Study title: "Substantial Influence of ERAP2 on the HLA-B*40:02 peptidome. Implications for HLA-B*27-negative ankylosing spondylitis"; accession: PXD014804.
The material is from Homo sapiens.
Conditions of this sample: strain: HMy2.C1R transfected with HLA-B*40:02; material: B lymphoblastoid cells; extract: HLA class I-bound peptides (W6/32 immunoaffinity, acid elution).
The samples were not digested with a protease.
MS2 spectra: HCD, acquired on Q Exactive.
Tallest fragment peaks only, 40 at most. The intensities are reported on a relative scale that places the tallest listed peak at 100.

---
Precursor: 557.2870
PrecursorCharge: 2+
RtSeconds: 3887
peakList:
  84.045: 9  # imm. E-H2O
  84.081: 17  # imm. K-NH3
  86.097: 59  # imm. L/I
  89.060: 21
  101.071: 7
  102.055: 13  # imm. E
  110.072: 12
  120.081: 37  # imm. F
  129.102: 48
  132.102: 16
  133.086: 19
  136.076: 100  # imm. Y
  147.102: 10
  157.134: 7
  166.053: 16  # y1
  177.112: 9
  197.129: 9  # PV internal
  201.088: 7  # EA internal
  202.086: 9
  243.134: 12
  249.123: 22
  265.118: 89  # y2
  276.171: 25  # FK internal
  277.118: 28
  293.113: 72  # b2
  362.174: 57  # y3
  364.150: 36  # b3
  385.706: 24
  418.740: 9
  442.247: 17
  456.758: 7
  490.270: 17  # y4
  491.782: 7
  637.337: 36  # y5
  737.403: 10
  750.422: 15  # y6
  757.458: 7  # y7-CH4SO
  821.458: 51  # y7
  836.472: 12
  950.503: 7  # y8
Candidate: YEAIFKPVM[Oxidation]
Probability: 0.99
Other possibilities: none in contention
Calculated monoisotopic mass: 1112.5576 Da
Share of listed intensity explained: 69%
Cleavages seen: 8 of 8
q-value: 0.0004
Source protein: Histone deacetylase 1 (HDAC1, Q13547)
Taxon: Homo sapiens
Order not fixed by the main ion series: none